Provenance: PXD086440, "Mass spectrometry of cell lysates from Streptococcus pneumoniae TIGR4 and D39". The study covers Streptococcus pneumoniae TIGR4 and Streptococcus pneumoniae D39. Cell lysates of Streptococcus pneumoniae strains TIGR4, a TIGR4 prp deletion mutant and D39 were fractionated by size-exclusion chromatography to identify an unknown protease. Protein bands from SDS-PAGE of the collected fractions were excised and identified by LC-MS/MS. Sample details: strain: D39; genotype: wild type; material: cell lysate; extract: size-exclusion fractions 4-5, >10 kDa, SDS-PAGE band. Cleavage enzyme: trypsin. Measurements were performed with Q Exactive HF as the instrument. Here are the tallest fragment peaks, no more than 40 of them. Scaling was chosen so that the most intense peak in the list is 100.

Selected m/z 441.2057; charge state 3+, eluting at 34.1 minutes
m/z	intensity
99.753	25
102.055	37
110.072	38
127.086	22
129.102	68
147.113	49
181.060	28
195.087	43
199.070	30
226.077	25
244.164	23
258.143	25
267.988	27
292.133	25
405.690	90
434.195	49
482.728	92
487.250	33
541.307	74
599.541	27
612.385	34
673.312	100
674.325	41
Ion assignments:
102.055  a1
110.072  H immonium
129.102  y1-H2O
147.113  y1
195.087  internal-GH
258.143  y2-H2O
405.690  y8++
434.195  y9++
482.728  y10++
487.250  y5
673.312  y7
Ranking:
* EDLPGHGEGPGEK	0.99
Formula: C55H84N16O22 | Monoisotopic mass: 1320.5946 Da | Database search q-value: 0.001 | Organism: Streptococcus pneumoniae | Measured neutral mass: 1320.595 Da | Residues the ladder does not order: E1-L3, G7-E8, G9-E12